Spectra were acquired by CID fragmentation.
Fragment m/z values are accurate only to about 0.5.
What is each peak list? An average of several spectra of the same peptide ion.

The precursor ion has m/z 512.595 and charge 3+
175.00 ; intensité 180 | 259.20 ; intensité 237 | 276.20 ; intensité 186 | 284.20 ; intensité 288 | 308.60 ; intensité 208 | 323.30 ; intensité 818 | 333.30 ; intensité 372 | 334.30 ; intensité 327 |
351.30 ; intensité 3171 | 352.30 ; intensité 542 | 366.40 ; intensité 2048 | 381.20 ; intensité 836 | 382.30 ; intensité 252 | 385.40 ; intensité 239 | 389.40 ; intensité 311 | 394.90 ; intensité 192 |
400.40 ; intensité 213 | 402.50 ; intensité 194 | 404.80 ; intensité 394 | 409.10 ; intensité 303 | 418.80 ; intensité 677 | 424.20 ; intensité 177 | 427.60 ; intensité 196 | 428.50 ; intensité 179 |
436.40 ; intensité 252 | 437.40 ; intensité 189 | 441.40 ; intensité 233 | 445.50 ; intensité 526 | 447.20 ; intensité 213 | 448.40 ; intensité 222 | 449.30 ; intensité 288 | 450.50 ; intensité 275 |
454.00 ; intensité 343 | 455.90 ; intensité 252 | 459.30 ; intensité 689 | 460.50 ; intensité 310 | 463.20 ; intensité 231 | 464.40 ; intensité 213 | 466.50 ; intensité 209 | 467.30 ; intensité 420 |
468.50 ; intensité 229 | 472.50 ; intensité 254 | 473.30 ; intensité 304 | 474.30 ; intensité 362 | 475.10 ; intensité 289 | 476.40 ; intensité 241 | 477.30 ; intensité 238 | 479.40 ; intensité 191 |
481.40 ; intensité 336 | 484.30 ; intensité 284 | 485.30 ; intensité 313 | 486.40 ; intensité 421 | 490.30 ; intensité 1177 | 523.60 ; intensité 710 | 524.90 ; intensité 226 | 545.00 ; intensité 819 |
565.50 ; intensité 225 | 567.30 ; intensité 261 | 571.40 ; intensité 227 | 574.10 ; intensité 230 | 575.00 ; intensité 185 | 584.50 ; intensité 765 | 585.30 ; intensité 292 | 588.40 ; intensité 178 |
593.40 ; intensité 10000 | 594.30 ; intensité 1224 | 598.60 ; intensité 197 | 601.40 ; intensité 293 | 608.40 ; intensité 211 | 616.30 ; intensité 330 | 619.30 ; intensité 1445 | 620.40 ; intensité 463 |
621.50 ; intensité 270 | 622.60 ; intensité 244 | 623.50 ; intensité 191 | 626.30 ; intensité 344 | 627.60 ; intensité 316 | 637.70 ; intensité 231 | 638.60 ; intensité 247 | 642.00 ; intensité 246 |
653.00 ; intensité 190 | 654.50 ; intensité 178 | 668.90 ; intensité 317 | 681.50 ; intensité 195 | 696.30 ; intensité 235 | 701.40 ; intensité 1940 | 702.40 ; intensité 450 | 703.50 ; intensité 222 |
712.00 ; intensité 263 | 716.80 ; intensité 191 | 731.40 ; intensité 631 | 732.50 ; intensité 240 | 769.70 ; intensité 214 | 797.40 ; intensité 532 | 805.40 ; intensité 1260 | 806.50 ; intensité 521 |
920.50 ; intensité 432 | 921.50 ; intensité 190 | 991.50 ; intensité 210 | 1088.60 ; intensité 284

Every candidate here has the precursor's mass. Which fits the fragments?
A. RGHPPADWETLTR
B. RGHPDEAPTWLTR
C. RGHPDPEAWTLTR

Candidate A: RGHPPADWETLTR.

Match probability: 0.99
Ion assignments:
276.20,y2
323.30,a3
351.30,b3
352.30,b3 isotope
366.40,b7++
473.30,y4-NH3
490.30,y4
545.00,y9++
593.40,y10++
616.30,b6
619.30,y5
620.40,y5 isotope
731.40,b7
732.50,b7 isotope
805.40,y6
806.50,y6 isotope
920.50,y7
921.50,y7 isotope
991.50,y8
1088.60,y9